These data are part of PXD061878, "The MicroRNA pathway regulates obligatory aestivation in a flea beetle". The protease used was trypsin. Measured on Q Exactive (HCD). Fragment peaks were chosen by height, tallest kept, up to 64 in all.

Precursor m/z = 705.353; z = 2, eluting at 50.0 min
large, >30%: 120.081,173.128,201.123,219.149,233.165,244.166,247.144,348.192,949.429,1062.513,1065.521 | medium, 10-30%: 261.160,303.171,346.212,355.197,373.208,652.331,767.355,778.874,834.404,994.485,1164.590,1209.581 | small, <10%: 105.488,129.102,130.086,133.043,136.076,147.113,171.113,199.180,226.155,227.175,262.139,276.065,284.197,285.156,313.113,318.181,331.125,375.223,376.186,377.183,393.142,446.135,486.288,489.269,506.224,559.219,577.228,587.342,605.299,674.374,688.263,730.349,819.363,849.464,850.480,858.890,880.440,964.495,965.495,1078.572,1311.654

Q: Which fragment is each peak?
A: immonium F (120.081); y1-H2O (129.102); y1-NH3 (130.086); immonium C(cam) (133.043); y1 (147.113); a2 (173.128); b2 (201.123); y2-H2O (226.155); int. LF-CO (233.165); y2 (244.166); int. LF (261.160); int. DC[+57.0215] (276.065); b3 (348.192); y3-H2O (355.197); y3 (373.208); int. FID (376.186); y4 (486.288); y5 (587.342); y10++ (605.299); y6 (674.374); y7 (834.404); y8 (949.429); y9 (1062.513); y10 (1209.581)

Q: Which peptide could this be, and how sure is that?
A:
* SLFIDC[+57.0215]STIEPK | almost certain, 99%
Probably mixed in: VFVANLDYNIDK [z=2] - b2 (247.144); y2 (262.139); b3 (346.212); y3 (375.223); y4 (489.269); y5 (652.331); y6 (767.355); y7 (880.440); y8 (994.485); y9 (1065.521); y10 (1164.590); y11 (1311.654)